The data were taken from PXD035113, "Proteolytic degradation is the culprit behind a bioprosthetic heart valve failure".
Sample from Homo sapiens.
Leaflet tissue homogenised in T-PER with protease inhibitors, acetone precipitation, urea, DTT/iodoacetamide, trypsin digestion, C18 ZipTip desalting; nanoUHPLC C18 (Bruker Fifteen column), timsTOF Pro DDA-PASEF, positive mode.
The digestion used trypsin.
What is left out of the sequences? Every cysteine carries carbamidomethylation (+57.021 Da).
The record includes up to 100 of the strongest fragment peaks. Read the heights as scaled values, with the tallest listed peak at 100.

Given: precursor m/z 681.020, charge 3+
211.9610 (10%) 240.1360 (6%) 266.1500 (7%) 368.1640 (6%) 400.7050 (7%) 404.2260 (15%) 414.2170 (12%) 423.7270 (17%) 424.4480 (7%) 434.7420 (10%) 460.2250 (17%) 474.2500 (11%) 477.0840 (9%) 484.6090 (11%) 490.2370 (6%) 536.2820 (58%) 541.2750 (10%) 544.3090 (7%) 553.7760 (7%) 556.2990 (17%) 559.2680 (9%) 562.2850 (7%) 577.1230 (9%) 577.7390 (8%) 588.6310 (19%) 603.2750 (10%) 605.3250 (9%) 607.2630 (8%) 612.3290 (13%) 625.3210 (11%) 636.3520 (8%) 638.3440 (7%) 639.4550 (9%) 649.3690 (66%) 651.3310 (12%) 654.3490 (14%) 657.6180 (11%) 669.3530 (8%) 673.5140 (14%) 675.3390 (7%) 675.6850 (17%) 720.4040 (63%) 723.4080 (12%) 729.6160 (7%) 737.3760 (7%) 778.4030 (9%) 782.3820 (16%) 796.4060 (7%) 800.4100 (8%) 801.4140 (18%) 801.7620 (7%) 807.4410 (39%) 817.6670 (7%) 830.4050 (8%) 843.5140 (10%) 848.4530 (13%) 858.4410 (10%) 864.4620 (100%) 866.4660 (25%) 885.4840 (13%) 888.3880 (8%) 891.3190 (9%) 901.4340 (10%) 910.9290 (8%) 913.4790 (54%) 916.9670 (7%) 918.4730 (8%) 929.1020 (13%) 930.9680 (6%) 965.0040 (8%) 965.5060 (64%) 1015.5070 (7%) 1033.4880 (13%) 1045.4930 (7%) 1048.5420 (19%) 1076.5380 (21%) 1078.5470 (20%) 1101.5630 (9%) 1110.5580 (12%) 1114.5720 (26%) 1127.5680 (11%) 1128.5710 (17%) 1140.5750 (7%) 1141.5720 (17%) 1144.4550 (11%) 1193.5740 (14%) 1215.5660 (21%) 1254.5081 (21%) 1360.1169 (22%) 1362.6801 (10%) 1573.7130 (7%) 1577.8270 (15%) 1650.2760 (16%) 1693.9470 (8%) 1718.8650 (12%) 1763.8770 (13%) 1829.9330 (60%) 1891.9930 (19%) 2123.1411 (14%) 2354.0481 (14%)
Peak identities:
| m/z | ion |
|---|---|
| 536.2820 | y4 |
| 649.3690 | y5 |
| 720.4040 | y6 |
| 807.4410 | y7 |
| 404.2260 | y7++ |
| 864.4620 | y8 |
| 965.5060 | y9 |
| 1128.5710 | y10 |
| 800.4100 | b8 |
| 400.7050 | b8++ |
| 913.4790 | b9 |
| 1076.5380 | b10 |
| 423.7270 | y8-H2O++ |
| 474.2500 | y9-H2O++ |
| 1110.5580 | y10-H2O |
| 612.3290 | y11-H2O++ |
| 1763.8770 | y17-H2O |
| 1891.9930 | y18-H2O |
| 782.3820 | b8-H2O |
| 885.4840 | a9 |
| 675.3390 | parent-NH3+++ |
Best hit: MKPLDGSALYTGSALDFVR - fairly high, 90%
Mods: none
Matched intensity: 40%
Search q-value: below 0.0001
From protein: Collagen alpha-3(VI) chain (COL6A3, P12111)
Location: 515-533
Organism: Homo sapiens
Neutral mass: 2040.038 Da
Order taken from the database: M1-A8, D16-R19